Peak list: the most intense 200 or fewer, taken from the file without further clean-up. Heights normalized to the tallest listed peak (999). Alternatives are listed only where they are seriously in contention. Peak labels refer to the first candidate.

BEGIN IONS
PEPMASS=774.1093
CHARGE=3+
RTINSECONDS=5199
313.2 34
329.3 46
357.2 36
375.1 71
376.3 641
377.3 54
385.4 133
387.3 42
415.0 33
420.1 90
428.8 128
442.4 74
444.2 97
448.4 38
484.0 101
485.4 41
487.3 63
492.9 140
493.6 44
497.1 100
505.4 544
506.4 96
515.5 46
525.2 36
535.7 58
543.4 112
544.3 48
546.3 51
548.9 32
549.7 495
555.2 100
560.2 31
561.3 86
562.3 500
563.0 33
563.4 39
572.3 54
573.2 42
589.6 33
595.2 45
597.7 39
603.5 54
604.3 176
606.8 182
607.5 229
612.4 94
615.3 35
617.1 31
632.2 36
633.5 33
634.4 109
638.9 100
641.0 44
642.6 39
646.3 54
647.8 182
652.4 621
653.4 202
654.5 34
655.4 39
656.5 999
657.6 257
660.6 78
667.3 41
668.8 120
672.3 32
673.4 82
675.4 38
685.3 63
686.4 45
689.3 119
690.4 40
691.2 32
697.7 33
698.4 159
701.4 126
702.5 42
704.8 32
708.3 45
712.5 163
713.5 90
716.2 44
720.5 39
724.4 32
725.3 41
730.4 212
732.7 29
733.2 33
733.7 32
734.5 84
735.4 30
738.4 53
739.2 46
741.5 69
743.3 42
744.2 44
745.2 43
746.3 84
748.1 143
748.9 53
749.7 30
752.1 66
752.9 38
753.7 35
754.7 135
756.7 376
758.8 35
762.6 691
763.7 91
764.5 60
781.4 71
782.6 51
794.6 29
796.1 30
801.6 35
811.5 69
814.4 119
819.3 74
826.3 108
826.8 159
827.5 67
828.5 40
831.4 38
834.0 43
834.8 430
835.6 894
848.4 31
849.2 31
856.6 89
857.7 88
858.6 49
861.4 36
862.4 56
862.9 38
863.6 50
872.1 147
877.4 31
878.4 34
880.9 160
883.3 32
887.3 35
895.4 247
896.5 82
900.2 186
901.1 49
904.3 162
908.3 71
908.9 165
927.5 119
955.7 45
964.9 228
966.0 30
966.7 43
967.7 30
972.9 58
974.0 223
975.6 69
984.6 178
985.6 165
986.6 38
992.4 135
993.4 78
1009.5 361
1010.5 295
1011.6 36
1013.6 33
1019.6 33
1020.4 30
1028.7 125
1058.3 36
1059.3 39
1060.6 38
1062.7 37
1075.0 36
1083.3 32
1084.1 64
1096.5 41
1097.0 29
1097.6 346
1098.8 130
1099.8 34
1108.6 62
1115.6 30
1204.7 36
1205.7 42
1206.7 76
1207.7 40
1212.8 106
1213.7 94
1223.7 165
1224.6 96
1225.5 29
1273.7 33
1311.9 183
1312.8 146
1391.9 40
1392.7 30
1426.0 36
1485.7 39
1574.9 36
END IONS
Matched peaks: 656.5 (b4 or b10^2+), 376.3 (y1), 652.4 (y3), 505.4 (y2), 549.7 (b8^2+), 834.8 (b13^2+), 1009.5 (y6), 1097.6 (b8), 1010.5 (y6 13C), 895.4 (y5), 653.4 (y3 13C), 1311.9 (b10), 984.6 (b7), 1223.7 (y8), 1312.8 (b10 13C), 1098.8 (b8 13C), 668.8 (y9^2+), 543.4 (b3), 634.4 (y3-H2O), 1212.8 (b9), 506.4 (y2 13C), 1224.6 (y8 13C), 612.4 (y8^2+), 1213.7 (b9 13C), 856.6 (b6), 896.5 (y5 13C), 442.4 (b2), 781.4 (y4), 487.3 (y2-H2O), 1108.6 (y7), 377.3 (y1 13C), 544.3 (b3 13C), 329.3 (b1), 966.7 (b7-H2O)
Possible sequences: {"[+229.1629]-VLTLLSQIDVNNEFEK[+229.1629]": "99%"}
Modifications: a TMT 6/10/11-plex tag on the N-terminus and a TMT 6/10/11-plex tag on K16
Precursor error: -1.3 ppm
Intensity explained: 36%
Bond coverage: 13 of 15
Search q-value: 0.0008
Protein match: MKIAA0225 protein (Nup205, Q6ZQG1)
Position in protein: 245-260
Organism: Mus musculus
Measured neutral mass: 2319.306 Da
Residues the ladder does not order: L4-S6

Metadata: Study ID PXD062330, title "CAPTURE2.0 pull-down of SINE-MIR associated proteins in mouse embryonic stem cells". Taxon: Mus musculus. Conditions of this sample: strain: embryonic stem cells; material: cells; extract: CAPTURE2.0 biotin pull-down (biotinylated dCas9 with MIR-targeting sgRNAs). The sample was digested using trypsin. Instrument used: Orbitrap Eclipse. Fragmentation used: CID. Low-resolution MS/MS; allow 0.5 m/z on fragment masses.